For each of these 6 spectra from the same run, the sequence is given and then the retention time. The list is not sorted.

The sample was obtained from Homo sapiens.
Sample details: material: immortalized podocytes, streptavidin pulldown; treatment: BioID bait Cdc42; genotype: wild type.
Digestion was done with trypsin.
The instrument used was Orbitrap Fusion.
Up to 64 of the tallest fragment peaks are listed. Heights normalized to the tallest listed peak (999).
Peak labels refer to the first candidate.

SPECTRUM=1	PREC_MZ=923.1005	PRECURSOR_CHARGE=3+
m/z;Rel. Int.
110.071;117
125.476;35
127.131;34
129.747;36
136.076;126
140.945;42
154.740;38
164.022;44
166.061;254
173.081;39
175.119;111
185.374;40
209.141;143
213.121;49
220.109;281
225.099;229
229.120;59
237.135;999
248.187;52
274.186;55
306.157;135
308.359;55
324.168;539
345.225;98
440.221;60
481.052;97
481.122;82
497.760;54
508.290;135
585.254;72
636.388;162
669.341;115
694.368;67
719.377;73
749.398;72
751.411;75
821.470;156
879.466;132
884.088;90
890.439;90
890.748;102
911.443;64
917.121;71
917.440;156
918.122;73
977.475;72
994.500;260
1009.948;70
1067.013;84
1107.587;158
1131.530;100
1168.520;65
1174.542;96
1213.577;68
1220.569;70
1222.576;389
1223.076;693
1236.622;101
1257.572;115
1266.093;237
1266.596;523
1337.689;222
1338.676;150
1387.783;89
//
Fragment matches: 175.119 -> y1; 274.186 -> y2; 345.225 -> y3; 508.290 -> y4; 636.388 -> y5; 751.411 -> y6; 879.466 -> y7; 994.500 -> y8; 497.760 -> y8^2+; 1107.587 -> y9; 1236.622 -> y10; 1337.689 -> y11; 669.341 -> y11^2+; 1009.948 -> y16^2+; 1222.576 -> y21^2+; 1266.093 -> y22^2+; 237.135 -> b2; 324.168 -> b3; 749.398 -> b8; 977.475 -> y8-17; 1213.577 -> y21-18^2+; 1257.572 -> y22-17^2+; 306.157 -> b3-18; 209.141 -> a2; 917.440 -> prec-17^3+; 225.099 -> int. HS; 229.120 -> int. ID; 110.071 -> immonium H; 136.076 -> immonium Y; 1223.076 -> y21^2+ 13C; 1266.596 -> y22^2+ 13C
Potential peptides:
  VHSPSGALEEC[+58.0055]YVTEIDQDKYAVR - secure, 99%
Elution time: 95.7 minutes

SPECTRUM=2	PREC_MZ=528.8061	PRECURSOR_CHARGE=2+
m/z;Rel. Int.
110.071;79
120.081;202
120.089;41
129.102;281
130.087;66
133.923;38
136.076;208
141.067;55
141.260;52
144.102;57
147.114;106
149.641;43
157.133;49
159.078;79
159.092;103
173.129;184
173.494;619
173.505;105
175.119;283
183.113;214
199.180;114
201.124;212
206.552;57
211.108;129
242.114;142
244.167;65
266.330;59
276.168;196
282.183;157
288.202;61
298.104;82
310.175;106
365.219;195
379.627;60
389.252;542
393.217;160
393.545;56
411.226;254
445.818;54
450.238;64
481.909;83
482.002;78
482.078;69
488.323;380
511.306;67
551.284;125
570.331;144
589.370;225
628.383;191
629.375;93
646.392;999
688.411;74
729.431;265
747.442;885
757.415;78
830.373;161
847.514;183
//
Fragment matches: 175.119 -> y1; 276.168 -> y2; 389.252 -> y3; 488.323 -> y4; 589.370 -> y5; 646.392 -> y6; 747.442 -> y7; 211.108 -> b2; 310.175 -> b3; 411.226 -> b4; 628.383 -> y6-18; 729.431 -> y7-18; 365.219 -> y7-18^2+; 393.217 -> b4-18; 450.238 -> b5-18; 551.284 -> b6-18; 183.113 -> a2; 282.183 -> a3; 141.067 -> int. TG-18; 159.078 -> int. TG; 173.129 -> int. VT-28; 201.124 -> int. VT
Potential peptides:
  [-17.0265]-QVVTGTVLTR - secure, 99%
Elution time: 96.6 minutes

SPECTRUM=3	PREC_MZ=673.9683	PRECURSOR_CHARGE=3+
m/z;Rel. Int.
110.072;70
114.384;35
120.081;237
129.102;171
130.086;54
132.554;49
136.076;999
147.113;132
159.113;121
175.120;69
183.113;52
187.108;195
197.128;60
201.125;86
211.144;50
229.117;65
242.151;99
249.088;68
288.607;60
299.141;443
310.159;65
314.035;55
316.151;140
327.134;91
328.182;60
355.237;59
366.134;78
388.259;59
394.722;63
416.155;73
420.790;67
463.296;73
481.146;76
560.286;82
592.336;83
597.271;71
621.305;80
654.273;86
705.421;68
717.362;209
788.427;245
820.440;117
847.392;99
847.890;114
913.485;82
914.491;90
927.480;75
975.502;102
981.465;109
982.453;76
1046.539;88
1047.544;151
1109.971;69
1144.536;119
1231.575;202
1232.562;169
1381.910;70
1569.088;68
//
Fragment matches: 147.113 -> y1; 463.296 -> y4; 592.336 -> y5; 705.421 -> y6; 820.440 -> y7; 981.465 -> y8; 1144.536 -> y9; 1231.575 -> y10; 847.392 -> y14^2+; 327.134 -> b2; 129.102 -> y1-18; 130.086 -> y1-17; 299.141 -> a2; 316.151 -> int. SDL; 366.134 -> int. YSD; 120.081 -> immonium F; 136.076 -> immonium Y; 847.890 -> y14^2+ 13C
Potential peptides:
  YYSDLFSYC[+58.0055]DIESTKK - secure, 99%
Elution time: 106.5 minutes

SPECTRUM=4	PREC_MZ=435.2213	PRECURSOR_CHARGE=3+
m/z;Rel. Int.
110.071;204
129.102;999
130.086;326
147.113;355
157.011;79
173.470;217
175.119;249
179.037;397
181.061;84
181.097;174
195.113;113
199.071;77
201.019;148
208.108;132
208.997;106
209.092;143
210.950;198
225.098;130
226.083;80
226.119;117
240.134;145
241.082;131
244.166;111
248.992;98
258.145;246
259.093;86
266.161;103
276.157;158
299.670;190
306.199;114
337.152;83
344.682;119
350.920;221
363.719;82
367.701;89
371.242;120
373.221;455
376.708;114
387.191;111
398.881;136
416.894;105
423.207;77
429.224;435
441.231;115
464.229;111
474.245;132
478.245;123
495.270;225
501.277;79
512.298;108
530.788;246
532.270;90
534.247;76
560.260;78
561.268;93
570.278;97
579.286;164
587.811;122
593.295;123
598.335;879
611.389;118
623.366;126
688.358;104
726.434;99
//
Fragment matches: 147.113 -> y1; 276.157 -> y2; 534.247 -> y4; 474.245 -> y7^2+; 530.788 -> y8^2+; 587.811 -> y9^2+; 129.102 -> y1-18; 130.086 -> y1-17; 258.145 -> y2-18; 387.191 -> y3-18; 226.083 -> b2-18; 495.270 -> b4-18; 623.366 -> b5-18; 376.708 -> b6-18^2+; 441.231 -> b7-18^2+; 570.278 -> b9-18^2+; 429.224 -> prec-18^3+
Potential peptides:
  ENLRKEEEEK - secure, 99%
Elution time: 20.4 minutes

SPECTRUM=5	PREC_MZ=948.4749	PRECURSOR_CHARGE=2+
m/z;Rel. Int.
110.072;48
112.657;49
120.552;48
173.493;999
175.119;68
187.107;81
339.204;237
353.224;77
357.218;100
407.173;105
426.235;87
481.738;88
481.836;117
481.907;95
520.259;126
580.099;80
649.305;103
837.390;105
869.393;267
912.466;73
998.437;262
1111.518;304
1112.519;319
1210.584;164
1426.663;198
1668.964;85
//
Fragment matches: 175.119 -> y1; 407.173 -> y3; 520.259 -> y4; 649.305 -> y5; 869.393 -> y7; 998.437 -> y8; 1111.518 -> y9; 1210.584 -> y10; 1426.663 -> y12; 353.224 -> b4-18; 357.218 -> int. GLSV; 1112.519 -> y9 13C
Potential peptides:
  IGLSVSEVIEGYEIAC[+58.0055]R - secure, 99%
Elution time: 139.3 minutes

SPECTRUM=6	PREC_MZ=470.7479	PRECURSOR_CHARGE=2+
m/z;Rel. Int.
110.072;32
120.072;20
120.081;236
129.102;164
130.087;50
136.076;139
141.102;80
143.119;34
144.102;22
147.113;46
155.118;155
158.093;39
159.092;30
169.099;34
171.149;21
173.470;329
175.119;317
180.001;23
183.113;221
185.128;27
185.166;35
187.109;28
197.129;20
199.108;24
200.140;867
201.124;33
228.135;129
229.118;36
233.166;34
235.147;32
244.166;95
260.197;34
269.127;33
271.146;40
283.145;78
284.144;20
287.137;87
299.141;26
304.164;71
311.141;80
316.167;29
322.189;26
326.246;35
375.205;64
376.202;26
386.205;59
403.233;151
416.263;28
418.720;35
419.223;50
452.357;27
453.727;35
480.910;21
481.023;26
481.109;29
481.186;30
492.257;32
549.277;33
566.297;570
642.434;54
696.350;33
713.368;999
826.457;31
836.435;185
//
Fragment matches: 175.119 -> y1; 304.164 -> y2; 403.233 -> y3; 566.297 -> y4; 713.368 -> y5; 826.457 -> y6; 228.135 -> b2; 375.205 -> b3; 158.093 -> y1-17; 287.137 -> y2-17; 386.205 -> y3-17; 200.140 -> a2; 201.124 -> int. VE-28; 229.118 -> int. VE; 283.145 -> int. FY-28; 311.141 -> int. FY; 120.081 -> immonium F; 136.076 -> immonium Y
Potential peptides:
  NLFYVER - secure, 99%
Elution time: 81.1 minutes